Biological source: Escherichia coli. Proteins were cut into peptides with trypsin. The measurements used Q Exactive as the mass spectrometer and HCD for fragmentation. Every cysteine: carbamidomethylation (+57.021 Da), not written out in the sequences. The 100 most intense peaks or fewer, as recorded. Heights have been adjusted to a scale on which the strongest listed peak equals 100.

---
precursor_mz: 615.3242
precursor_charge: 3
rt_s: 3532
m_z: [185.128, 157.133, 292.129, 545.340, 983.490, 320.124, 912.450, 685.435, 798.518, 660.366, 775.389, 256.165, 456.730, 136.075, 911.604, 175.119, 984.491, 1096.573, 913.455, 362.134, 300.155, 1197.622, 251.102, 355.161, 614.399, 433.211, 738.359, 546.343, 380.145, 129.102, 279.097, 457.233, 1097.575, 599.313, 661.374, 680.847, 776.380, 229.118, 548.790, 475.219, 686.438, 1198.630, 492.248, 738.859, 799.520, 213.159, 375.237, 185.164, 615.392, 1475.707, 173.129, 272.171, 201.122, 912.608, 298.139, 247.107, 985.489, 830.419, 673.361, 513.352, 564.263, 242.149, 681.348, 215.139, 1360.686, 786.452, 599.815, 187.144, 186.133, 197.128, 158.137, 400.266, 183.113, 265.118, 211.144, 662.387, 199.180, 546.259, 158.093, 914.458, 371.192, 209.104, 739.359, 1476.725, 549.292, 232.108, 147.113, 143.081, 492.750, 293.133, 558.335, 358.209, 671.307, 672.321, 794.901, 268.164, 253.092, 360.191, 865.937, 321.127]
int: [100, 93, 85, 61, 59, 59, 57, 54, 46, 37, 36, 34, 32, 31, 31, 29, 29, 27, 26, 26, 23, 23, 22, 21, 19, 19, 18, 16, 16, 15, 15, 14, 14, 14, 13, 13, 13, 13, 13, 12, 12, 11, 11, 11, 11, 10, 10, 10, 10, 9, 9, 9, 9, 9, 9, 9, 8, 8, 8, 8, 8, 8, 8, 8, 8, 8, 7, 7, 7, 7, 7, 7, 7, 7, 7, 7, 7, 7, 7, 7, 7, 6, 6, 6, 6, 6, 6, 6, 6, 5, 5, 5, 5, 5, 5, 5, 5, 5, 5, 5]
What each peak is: 175.119 is y1, 375.237 is y3, 545.340 is y5, 660.366 is y6, 775.389 is y7, 912.450 is y8, 456.730 is y8 2+, 983.490 is y9, 492.248 is y9 2+, 1096.573 is y10, 548.790 is y10 2+, 1197.622 is y11, 599.313 is y11 2+, 1360.686 is y12, 680.847 is y12 2+, 1475.707 is y13, 738.359 is y13 2+, 794.901 is y14 2+, 830.419 is y15 2+, 865.937 is y16 2+, 185.128 is b2, 256.165 is b3, 158.093 is y1-NH3, 358.209 is y3-NH3, 157.133 is a2, 143.081 is int AA, 173.129 is int IS-CO, 183.113 is int IS-H2O, 187.144 is int TL-CO, 197.128 is int TL-H2O, 201.122 is int IS, 209.104 is int AH, 215.139 is int TL, 229.118 is int ID, 247.107 is int YT-H2O, 251.102 is int DY-CO, 253.092 is int HD, 265.118 is int YT, 279.097 is int DY, 300.155 is int AID, 362.134 is int DYT-H2O, 371.192 is int AAID, 380.145 is int DYT, 136.075 is Imm-Y, 158.137 is a2 iso1, 186.133 is b2 iso1, 457.233 is y8 2+ iso1, 492.750 is y9 2+ iso1, 546.343 is y5 iso1, 549.292 is y10 2+ iso1, 599.815 is y11 2+ iso1, 661.374 is y6 iso1, 681.348 is y12 2+ iso1, 738.859 is y13 2+ iso1, 739.359 is y13 2+ iso2, 913.455 is y8 iso1, 914.458 is y8 iso2, 984.491 is y9 iso1, 985.489 is y9 iso2, 1097.575 is y10 iso1, 1198.630 is y11 iso1
Suggested sequence: IAAIDYTLAHDDGISLR
Estimated confidence: 99%
Competing matches: none
Explained intensity: 66%; Bonds covered: 14 of 16; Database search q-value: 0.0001; From protein: Phosphoenolpyruvate synthase regulatory protein (ppsR, P0A8A6); Location: 130-146